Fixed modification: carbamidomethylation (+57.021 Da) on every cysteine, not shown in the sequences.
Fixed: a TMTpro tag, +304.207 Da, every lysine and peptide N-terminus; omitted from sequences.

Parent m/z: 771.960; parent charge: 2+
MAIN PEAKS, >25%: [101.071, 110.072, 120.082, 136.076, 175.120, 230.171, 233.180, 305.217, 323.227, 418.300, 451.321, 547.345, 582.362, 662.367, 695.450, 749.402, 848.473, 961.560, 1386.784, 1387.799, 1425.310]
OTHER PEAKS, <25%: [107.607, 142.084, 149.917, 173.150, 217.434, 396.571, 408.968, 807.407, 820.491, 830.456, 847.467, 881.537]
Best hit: LEDSVLMK - 99%
PTMs: only the fixed ones
Monoisotopic mass: 1541.8984 Da
Bonds covered: 7 of 7
From protein: Rho GTPase-activating protein 21 (Arhgap21, Q6DFV3)
Species: Mus musculus
Observed mass: 1541.905 Da
Annotation:
y1	451.321
y2	582.362
y3	695.450
y5	881.537
b1	418.300
b2	547.345
b3	662.367
b4	749.402
b5	848.473
b6	961.560
b5-H2O	830.456
cleaved tag	305.217

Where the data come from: Sample from Mus musculus. The sample: material: medial prefrontal cortex. Digestion protease: trypsin. Data were collected on Orbitrap Fusion Lumos.